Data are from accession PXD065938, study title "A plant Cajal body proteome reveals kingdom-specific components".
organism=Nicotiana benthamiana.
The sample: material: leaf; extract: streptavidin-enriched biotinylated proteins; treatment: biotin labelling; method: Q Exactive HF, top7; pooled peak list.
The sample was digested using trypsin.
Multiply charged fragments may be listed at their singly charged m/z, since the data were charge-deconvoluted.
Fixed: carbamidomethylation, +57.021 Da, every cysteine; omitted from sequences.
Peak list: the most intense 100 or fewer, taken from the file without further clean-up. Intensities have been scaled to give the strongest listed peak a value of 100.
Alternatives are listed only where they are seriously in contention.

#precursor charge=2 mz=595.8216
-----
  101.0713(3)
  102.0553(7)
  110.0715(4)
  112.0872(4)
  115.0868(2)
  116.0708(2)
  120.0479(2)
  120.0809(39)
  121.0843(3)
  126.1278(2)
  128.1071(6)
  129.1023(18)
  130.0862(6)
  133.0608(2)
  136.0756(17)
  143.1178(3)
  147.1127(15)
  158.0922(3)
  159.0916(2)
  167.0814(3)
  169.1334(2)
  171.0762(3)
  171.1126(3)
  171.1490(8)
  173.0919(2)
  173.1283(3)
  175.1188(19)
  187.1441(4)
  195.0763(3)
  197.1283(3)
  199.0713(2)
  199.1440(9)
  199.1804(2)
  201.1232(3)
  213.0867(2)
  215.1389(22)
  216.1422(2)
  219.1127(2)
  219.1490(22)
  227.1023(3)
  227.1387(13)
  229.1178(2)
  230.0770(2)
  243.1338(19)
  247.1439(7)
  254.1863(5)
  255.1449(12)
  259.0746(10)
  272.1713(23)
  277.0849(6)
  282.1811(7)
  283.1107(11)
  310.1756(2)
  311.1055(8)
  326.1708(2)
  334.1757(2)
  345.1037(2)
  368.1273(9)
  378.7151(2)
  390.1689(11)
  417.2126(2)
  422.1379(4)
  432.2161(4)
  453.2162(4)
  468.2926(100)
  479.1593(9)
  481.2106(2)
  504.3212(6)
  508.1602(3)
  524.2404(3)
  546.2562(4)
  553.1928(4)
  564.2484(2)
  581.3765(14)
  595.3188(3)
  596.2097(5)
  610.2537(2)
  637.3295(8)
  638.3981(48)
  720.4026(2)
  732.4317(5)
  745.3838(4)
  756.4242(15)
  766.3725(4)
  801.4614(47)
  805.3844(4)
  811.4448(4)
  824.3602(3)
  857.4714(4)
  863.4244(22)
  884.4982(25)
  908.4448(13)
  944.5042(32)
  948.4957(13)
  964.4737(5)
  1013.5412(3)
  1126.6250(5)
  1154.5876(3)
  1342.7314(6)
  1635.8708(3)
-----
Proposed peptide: LEM(ox)YGIPVPR
Chance of being right: 0.90
Close rivals: none
Mods: oxidation on M3 | Formula: C54H87N13O15S | Explained intensity: 52% | Bonds covered: 7 of 9 | Order not fixed by the main ion series: L1-E2, P7-V8
Fragment matches:
102.0553 Imm-E
112.0872 Imm-R-NH3
136.0756 Imm-Y
143.1178 internal GI-CO
158.0922 y1-NH3
169.1334 internal PV-CO
171.1126 internal GI
175.1188 y1
197.1283 internal PV
215.1389 a2
216.1422 a2 13C
243.1338 b2
255.1449 y2-NH3
259.0746 internal EM(ox)-H2O
272.1713 y2
277.0849 internal EM(ox)
283.1107 internal M(ox)Y-CO
311.1055 internal M(ox)Y
326.1708 b3-CH4SO
334.1757 internal YGI
368.1273 internal M(ox)YG
390.1689 b3
468.2926 y4
481.2106 internal M(ox)YGI
546.2562 b5-CH4SO
581.3765 y5
610.2537 b5
638.3981 y6
801.4614 y7
884.4982 y8-CH4SO
948.4957 y8
1013.5412 y9-CH4SO